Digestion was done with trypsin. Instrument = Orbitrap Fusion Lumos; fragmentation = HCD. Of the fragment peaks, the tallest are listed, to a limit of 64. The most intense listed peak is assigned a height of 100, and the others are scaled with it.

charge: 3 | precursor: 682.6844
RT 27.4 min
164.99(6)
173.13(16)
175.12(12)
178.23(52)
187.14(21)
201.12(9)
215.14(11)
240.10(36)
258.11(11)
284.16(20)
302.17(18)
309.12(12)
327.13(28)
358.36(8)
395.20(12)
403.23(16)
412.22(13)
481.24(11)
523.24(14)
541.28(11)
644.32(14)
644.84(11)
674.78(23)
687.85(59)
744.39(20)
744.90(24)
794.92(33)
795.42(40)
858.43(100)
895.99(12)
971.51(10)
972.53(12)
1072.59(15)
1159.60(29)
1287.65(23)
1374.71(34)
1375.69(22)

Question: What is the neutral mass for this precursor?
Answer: 2045.031 Da, the result of (m/z minus 1.00728) times 3.

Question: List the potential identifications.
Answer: EQSITISGASTLPKDDVER
Estimated probability: 99%
Competing matches: n/a

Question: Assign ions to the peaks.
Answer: int(SI-CO) = 173.13; y1 = 175.12; int(SI) = 201.12; b2-H2O = 240.10; b2 = 258.11; int(SIT) = 302.17; b3-H2O = 327.13; y3 = 403.23; y12++ = 644.32; y13++ = 687.85; y14++ = 744.39; y15++ = 794.92; y15++ isotope = 795.42; y7 = 858.43; y8 = 971.51; y10 = 1159.60; y12 = 1287.65